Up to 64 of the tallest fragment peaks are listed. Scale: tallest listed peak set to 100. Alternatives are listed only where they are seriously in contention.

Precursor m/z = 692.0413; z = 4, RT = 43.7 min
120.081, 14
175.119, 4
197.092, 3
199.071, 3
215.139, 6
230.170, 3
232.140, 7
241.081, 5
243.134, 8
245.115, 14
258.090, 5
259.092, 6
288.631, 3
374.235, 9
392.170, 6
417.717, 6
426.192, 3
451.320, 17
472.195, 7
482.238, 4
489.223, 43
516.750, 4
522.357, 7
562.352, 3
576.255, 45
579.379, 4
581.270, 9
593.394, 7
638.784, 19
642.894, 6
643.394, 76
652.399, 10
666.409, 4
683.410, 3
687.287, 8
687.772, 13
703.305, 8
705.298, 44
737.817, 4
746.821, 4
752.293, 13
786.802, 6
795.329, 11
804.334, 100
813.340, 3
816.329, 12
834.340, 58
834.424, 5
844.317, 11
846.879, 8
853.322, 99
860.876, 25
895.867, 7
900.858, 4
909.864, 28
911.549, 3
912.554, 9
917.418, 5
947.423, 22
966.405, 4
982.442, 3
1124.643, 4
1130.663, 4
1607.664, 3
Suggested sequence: [TMTpro]-EREDES[Phospho]EDESDILEESPC[Carbamidomethyl]GR [confident]
Formula: C100[13C]7H171N28[15N]2O51PS
Error: +0.6 ppm
Cleavages seen: 13 of 19
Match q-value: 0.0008
Precursor neutral mass: 2764.136 Da
Identified fragments: 175.119: y1; 215.139: LE-CO internal; 232.140: y2; 241.081: EE-H2O internal; 243.134: LE internal; 245.115: y4^2; 258.090: PC[Carbamidomethyl] internal; 259.092: EE internal; 288.631: y5^2; 392.170: y3; 417.717: b4^2; 472.195: y4-NH3; 482.238: b5^2; 489.223: y4; 516.750: b6-H3PO4^2; 576.255: y5; 581.270: b7-H3PO4^2; 638.784: b8-H3PO4^2; 687.287: y6-H2O; 687.772: b8^2; 703.305: b9-H3PO4^2; 705.298: y6; 746.821: b10-H3PO4^2; 752.293: b9^2; 786.802: b10-H2O^2; 804.334: b11-H3PO4^2; 816.329: y7-H2O; 834.340: y7; 834.424: b4; 844.317: b11-H2O^2; 853.322: b11^2; 860.876: b12-H3PO4^2; 900.858: b12-H2O^2; 909.864: b12^2; 917.418: b13-H3PO4^2; 947.423: y8; 966.405: b13^2; 1607.664: b11-H3PO4

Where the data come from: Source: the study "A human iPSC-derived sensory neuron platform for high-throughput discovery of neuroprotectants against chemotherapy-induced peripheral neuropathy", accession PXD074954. The sample was obtained from Homo sapiens. SDS lysis, reduction/alkylation, methanol/chloroform precipitation, Lys-C/trypsin digestion, Fe-NTA phosphopeptide enrichment, TMTpro 18plex labelling, high-pH reversed-phase fractionation into 24 fractions, LC-MS/MS on Orbitrap Ascend. Recorded for this sample: run type: fraction series; extract: Fe-NTA phosphopeptide enrichment; fraction: 5. The proteins were cleaved with trypsin. Instrument: Orbitrap Ascend (fragmentation by HCD).